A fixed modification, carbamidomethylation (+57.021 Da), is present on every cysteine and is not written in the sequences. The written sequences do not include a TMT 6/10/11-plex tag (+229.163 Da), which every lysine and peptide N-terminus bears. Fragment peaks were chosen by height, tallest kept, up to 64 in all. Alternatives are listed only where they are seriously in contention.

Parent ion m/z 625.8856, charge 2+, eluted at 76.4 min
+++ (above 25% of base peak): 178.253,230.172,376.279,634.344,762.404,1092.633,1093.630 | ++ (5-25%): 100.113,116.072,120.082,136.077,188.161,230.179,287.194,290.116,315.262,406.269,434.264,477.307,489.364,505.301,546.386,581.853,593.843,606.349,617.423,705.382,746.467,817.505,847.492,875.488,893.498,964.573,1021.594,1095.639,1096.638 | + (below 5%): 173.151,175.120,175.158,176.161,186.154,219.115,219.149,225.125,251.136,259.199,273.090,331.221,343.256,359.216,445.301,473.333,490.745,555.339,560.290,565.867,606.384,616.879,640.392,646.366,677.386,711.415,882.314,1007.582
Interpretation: GFAEAGIK
Estimated probability: 0.99
Modified residues: only the fixed ones | Monoisotopic mass: 1249.7436 Da | From protein: 7-cyano-7-deazaguanine synthase (queC, B8G1I4) | Residues: 206-213 | Measured neutral mass: 1249.757 Da
Fragment ions:
- 120.082: Imm-F
- 219.115: int(FA)
- 230.172: whole tag
- 259.199: a1
- 287.194: b1
- 376.279: y1
- 406.269: a2
- 434.264: b2
- 477.307: a3
- 489.364: y2
- 505.301: b3
- 546.386: y3
- 606.349: a4
- 616.879: parent-H2O^2
- 617.423: y4
- 634.344: b4
- 677.386: a5
- 705.382: b5
- 746.467: y5
- 762.404: b6
- 817.505: y6
- 847.492: a7
- 875.488: b7
- 964.573: y7

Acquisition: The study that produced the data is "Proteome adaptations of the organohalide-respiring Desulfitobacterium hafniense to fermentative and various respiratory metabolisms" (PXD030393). Species: Desulfitobacterium hafniense DCB-2. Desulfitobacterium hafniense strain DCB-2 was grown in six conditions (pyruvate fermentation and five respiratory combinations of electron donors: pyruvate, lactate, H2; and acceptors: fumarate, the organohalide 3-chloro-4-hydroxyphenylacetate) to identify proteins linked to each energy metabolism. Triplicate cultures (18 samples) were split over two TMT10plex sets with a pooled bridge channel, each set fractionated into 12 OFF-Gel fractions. The sample: strain: DCB-2; material: cells; extract: OFF-Gel peptide fraction; fraction: 06. Proteolysis was carried out with trypsin. These are HCD spectra acquired on Orbitrap Fusion Lumos.